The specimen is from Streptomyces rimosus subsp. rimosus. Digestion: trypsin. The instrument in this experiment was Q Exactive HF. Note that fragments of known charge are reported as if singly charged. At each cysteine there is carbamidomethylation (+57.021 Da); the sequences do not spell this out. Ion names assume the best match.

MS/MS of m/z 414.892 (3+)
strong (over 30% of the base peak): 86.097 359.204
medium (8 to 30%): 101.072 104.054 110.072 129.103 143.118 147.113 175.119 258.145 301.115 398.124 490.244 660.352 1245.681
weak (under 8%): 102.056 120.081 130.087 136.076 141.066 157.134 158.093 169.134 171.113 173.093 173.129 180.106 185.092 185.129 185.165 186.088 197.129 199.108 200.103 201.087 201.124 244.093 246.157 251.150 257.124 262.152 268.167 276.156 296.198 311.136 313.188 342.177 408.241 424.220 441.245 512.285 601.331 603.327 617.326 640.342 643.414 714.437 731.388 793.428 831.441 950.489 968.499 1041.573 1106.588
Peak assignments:
- y(1)+ +R, 175.119
- y(2)+ +S, 262.152
- y(3)+ +P, 359.204
- y(3)++, 180.106
- y(4)+ +M, 490.244
- y(5)+ +L, 603.327
- y(6)+ +G, 660.352
- y(7)+ +A, 731.388
- b(2)+ +LA, 185.129
- b(3)+ +Q, 313.188
- b(4)+ +Q, 441.245
- b(5)+ +A, 512.285
- b(7)+ +AG, 640.342
- y(1)-NH3+, 158.093
- y(3)-NH3+, 342.177
- b(4)-NH3+, 424.220
- a(2)+, 157.134
- int GL-CO, 143.118
- int GL, 171.113
- int PS, 185.092
- int AQ, 200.103
- int QQ, 257.124
- imm L/I, 86.097
- imm Q, 101.072
- imm M, 104.054
Candidates, best first: {"LAQQAAGLMPSR": "99%"}
Modified residues: none
Intensity explained: 59%
Backbone bonds with an ion: 10 of 11
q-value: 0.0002
Organism: Streptomyces rimosus
Order not shown by the fragments: L1-A2